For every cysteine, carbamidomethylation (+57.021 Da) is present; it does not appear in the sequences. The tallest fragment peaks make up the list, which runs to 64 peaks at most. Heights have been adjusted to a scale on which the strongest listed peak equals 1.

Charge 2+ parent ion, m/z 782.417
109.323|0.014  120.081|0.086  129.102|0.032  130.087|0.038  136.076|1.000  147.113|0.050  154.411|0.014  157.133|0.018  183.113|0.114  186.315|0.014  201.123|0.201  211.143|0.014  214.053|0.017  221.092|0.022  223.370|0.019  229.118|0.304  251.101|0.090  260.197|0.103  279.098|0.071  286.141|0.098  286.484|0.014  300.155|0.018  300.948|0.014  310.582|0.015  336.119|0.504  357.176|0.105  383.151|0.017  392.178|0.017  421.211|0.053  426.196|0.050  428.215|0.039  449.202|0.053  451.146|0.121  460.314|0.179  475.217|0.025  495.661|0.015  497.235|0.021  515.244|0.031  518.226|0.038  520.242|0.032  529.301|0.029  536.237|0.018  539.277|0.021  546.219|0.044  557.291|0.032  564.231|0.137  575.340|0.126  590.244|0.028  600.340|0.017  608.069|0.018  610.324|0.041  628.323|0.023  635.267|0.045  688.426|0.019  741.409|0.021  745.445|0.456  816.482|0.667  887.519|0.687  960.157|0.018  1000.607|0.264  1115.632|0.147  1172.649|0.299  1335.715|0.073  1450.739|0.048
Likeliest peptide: LDYGDLAAGIDSIIK
Estimated confidence: confident, 99%
Also possible: none
PTMs: none
Formula: C70H114N16O24
Calculated mass: 1562.8192 Da
Bond coverage: 13 of 14
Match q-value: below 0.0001
Protein match: DNA double-strand break repair protein Mre11 (mre11, A0A060HH86)
Taxon: Nitrososphaera viennensis
Measured neutral mass: 1562.819 Da
Fragment matches: 129.102 y1-H2O+, 130.087 y1-NH3+, 136.076 immonium Y, 147.113 y1+, 201.123 a2+, 221.092 int YG, 229.118 b2+, 251.101 int DY-CO, 260.197 y2+, 279.098 int DY, 286.141 int GDL, 300.155 int DLA, 336.119 int DYG, 357.176 int GDLA, 392.178 b3+, 421.211 a4+, 449.202 b4+, 451.146 int DYGD, 460.314 y4+, 536.237 a5+, 546.219 b5-H2O+, 564.231 b5+, 575.340 y5+, 688.426 y6+, 745.445 y7+, 816.482 y8+, 887.519 y9+, 1000.607 y10+, 1115.632 y11+, 1172.649 y12+, 1335.715 y13+, 1450.739 y14+

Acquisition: The sample originates from Nitrososphaera viennensis EN76. The sample: strain: EN76; material: cells; treatment: copper limitation (TETA chelator); time: 13 days; extract: TRIzol protein extract. For digestion, trypsin was used. Acquired on Q Exactive Plus. The software merged each recognised isotope cluster into one peak at charge 1.